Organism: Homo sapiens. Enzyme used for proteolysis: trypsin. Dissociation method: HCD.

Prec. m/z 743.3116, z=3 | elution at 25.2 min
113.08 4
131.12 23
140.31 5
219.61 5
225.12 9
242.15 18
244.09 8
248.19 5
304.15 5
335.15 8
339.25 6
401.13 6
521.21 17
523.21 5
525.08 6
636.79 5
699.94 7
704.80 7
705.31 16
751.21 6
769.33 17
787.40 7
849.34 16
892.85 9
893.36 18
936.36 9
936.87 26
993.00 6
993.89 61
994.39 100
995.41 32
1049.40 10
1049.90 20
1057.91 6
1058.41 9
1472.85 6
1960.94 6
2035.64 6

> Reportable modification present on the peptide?
Yes, list carbamidomethylation on C6, deamidation on N15 and carbamidomethylation on C18.

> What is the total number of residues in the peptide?
Length: 19 residues.

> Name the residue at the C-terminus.
Residue: arginine (R).

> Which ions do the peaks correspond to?
y17++ iso1 (994.39) | y17++ (993.89) | y18-NH3++ iso1 (1049.90) | b2 (242.15) | y15++ iso1 (893.36) | y13++ (769.33) | y4 (521.21) | y14++ (849.34) | y18-NH3++ (1049.40) | y18++ iso1 (1058.41) | y15++ (892.85) | y16++ (936.36) | b2-NH3 (225.12) | y2 (335.15) | y12++ (704.80) | y18++ (1057.91)

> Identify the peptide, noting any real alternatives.
IQDSSC(+57.02)EASSELREN(+0.98)GEC(+57.02)R - very strong, 99%